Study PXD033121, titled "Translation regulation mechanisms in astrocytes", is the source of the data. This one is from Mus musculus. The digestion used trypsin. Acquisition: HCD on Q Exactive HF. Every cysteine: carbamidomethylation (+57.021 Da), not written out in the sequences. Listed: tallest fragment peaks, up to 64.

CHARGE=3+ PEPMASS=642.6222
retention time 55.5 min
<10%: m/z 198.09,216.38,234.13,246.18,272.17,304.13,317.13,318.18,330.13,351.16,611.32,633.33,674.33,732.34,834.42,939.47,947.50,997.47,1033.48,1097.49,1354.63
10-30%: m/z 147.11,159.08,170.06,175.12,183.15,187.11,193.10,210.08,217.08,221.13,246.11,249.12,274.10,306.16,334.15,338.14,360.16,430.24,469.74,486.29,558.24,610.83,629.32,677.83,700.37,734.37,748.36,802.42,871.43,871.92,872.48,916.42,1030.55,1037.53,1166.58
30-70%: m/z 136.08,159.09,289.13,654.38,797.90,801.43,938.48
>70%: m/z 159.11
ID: unknown
Measured neutral mass: 1924.845 Da